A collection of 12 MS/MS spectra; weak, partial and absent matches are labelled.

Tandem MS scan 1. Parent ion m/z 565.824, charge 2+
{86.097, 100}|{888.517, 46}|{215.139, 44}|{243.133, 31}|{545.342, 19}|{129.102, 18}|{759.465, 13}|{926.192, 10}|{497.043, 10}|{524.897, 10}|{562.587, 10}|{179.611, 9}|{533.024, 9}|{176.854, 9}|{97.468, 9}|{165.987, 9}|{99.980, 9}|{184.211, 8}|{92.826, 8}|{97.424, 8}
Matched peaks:
imm(L/I)	86.10
y1-H2O+	129.10
a2+	215.14
b2+	243.13
y4+	545.34
y6+	759.47
y7+	888.52
Top candidate: LEETLLERK (85%); else anything else (15%)
Bonds covered: 3 of 8
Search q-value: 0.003
Source protein: Putative adenylate kinase (NVIE_022570, A0A060HIW5)
Protein positions: 105-113
Neutral mass: 1129.633 Da

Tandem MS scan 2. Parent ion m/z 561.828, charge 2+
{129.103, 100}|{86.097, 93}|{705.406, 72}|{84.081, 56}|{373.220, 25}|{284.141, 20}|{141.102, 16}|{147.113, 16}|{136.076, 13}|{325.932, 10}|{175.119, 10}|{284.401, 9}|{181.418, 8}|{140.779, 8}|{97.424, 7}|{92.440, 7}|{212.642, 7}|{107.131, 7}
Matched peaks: no ion series assigned
Top candidate: not identified
Neutral mass: 1121.641 Da

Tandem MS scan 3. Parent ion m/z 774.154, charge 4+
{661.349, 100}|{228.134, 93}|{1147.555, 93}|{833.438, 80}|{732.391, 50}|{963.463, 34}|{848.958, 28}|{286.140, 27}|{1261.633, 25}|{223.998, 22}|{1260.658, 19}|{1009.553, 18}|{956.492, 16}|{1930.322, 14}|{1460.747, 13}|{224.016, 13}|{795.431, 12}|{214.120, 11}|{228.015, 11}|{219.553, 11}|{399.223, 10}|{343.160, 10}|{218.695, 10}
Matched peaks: no ion series assigned
Top candidate: not identified
Neutral mass: 3092.587 Da

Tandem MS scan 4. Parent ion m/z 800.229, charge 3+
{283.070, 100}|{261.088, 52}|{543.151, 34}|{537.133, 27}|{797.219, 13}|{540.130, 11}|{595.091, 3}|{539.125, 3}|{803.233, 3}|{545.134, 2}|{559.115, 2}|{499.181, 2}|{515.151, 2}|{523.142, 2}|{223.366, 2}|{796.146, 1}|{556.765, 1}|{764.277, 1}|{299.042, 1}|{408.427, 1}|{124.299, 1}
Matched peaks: no ion series assigned
Top candidate: no reliable match
Neutral mass: 2397.665 Da

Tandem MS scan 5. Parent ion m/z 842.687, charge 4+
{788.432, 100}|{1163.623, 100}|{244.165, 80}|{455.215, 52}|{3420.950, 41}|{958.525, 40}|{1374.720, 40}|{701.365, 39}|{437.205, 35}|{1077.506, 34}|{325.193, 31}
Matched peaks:
y2+	244.17
b4-NH3+	455.22
y7+	788.43
y10+	1163.62
Top candidate: QIETFVLDEKADIYELSPIFDLGDIKMPK (60%); else anything else (40%)
Neutral mass: 3366.719 Da

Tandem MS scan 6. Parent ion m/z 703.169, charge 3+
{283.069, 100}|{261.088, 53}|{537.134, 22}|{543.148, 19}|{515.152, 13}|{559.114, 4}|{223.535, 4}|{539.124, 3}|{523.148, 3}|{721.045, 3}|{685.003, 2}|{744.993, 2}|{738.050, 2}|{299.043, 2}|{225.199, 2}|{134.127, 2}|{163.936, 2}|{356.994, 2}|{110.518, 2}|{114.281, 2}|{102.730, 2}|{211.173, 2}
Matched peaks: no ion series assigned
Top candidate: not identified
Neutral mass: 2106.485 Da

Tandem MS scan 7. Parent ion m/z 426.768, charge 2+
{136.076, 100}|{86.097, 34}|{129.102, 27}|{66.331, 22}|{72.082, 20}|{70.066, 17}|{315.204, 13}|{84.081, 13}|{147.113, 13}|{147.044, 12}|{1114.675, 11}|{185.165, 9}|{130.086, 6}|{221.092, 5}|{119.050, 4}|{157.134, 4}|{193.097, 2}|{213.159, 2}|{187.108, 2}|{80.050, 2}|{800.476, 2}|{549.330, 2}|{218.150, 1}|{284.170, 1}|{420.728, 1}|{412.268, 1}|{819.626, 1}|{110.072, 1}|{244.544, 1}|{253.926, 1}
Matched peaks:
imm(V)	72.08
imm(K-NH3)	84.08
imm(L/I)	86.10
imm(H)	110.07
y1-H2O+	129.10
y1-NH3+	130.09
y1+	147.11
a2+	185.17
b2+	213.16
y2+	284.17
Top candidate: IVSAVVHK (45%); else anything else (55%)
Neutral mass: 851.521 Da

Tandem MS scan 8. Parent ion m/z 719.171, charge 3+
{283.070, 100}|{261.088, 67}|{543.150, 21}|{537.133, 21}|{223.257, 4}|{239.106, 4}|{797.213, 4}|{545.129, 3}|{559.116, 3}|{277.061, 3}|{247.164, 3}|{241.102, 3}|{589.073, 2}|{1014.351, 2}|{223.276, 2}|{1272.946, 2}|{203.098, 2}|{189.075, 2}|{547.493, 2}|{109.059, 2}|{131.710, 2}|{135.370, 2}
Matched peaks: no ion series assigned
Top candidate: no reliable match
Neutral mass: 2154.491 Da

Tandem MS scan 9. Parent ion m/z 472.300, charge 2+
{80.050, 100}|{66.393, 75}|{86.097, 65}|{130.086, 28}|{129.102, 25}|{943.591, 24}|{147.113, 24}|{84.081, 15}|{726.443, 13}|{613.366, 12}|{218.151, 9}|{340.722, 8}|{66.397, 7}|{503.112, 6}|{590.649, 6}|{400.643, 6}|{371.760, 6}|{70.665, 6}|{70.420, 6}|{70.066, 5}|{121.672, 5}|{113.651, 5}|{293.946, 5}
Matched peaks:
imm(K-NH3)	84.08
imm(L/I)	86.10
y1-H2O+	129.10
y1-NH3+	130.09
y1+	147.11
y2+	218.15
b5+	613.37
b6+	726.44
prec+	943.59
Top candidate: RLLETLAK (75%); else anything else (25%)
Neutral mass: 942.585 Da

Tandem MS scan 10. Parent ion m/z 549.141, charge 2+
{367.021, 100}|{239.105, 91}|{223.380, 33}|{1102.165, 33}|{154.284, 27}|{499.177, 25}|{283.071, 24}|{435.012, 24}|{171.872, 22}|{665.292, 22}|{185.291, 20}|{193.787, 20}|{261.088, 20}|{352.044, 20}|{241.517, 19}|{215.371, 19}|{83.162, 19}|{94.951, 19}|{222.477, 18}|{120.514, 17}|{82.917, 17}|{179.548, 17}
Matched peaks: no ion series assigned
Top candidate: unidentified
Neutral mass: 1096.267 Da

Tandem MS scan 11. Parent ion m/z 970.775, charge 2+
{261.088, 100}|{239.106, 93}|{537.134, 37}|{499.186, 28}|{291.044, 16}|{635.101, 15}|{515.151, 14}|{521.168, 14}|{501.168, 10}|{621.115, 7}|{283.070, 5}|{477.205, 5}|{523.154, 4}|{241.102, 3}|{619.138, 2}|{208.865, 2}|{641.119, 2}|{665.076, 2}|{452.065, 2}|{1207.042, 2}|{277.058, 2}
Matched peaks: no ion series assigned
Top candidate: not identified
Neutral mass: 1939.535 Da

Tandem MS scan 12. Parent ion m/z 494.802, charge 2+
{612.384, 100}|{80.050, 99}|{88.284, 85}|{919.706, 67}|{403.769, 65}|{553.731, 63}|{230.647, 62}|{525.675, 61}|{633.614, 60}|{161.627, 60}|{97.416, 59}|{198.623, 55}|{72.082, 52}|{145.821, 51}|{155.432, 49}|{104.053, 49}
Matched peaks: no ion series assigned
Top candidate: no reliable match
Neutral mass: 987.589 Da

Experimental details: The biological material was derived from Nitrososphaera viennensis EN76. Digestion protease: trypsin. Instrument for these spectra: Q Exactive Plus. Multiply charged fragments may be listed at their singly charged m/z, since the data were charge-deconvoluted.